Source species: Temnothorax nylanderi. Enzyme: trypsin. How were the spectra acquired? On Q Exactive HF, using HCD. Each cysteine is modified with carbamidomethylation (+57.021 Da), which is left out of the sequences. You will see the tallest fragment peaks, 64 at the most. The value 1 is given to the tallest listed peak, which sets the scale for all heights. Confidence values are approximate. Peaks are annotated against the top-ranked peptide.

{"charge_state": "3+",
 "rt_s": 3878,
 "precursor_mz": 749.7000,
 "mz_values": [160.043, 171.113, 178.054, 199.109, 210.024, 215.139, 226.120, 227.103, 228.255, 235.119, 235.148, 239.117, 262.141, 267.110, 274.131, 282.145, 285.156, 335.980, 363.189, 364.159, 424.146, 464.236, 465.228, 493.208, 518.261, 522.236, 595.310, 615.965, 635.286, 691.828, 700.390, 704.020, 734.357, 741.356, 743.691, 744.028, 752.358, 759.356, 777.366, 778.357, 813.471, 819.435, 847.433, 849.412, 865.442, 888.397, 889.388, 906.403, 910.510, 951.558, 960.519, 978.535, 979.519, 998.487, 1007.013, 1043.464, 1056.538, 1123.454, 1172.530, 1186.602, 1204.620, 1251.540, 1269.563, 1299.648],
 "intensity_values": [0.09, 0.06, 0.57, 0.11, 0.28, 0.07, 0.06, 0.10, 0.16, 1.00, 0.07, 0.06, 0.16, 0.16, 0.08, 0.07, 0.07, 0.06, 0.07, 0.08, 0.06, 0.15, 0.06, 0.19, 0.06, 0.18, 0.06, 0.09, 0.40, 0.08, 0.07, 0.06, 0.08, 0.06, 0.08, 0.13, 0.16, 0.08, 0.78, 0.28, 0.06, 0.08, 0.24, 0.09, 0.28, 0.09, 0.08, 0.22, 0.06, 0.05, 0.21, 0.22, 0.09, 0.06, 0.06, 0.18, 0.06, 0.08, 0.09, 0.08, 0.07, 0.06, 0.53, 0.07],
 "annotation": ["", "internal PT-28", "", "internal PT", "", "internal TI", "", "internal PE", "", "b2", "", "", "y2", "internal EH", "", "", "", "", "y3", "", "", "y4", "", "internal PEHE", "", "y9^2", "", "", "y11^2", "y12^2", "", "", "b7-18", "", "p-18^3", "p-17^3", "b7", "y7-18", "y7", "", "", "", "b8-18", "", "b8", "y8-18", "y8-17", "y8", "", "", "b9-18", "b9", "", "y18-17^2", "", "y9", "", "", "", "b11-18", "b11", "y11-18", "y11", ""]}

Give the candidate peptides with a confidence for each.
HPTTIDSLLPEHEPTDTTDK [99%]

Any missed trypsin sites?
Zero.